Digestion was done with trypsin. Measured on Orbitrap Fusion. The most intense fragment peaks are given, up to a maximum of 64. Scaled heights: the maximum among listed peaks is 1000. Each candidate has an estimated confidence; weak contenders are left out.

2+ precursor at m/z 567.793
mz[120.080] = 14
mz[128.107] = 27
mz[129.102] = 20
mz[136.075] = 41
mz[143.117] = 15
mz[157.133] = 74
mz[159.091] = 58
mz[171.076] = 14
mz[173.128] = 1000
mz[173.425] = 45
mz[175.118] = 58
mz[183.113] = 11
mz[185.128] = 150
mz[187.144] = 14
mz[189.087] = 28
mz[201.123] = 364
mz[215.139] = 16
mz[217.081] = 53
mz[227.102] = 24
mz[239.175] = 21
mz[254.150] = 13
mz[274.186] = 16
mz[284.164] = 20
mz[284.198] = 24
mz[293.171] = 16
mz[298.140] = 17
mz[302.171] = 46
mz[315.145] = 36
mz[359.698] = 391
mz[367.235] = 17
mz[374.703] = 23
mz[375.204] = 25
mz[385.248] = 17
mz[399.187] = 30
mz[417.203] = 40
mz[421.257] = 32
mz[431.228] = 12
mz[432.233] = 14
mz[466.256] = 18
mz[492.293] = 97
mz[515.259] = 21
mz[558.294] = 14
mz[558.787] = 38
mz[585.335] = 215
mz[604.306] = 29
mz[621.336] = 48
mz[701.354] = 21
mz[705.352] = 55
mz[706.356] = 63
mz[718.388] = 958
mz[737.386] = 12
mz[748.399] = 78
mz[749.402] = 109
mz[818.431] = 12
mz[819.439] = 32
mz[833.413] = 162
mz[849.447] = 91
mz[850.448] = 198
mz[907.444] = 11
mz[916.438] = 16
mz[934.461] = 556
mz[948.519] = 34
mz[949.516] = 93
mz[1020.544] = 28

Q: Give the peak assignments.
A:
ion	m/z
y(1) +R	175.118
y(2) +V	274.186
y(3) +F	421.257
y(4) +A	492.293
y(5) +E	621.336
y(6) +P	718.388
y(6)(2+)	359.698
y(7) +D	833.413
y(8) +T	934.461
b(2) +SI	201.123
b(3) +T	302.171
y(5)-NH3	604.306
y(6)-NH3	701.354
b(2)-H2O	183.113
b(4)-H2O	399.187
a(2)	173.128
p-H2O(2+)	558.787
int. IT-CO	187.144
int. TD-CO	189.087
int. IT	215.139
int. TD	217.081
int. PE	227.102
int. PEA	298.140
imm(F)	120.080

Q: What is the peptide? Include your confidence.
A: SITDPEAFVR (confidence 0.99)
Probable second peptide in the scan: LAVTYPEIAR, charge 2, m/z 566.82; its peaks: b(2) 185.128, b(3) 284.198, b(4) 385.248, y(5) 585.335, y(6) 748.399, y(7) 849.447, y(8) 948.519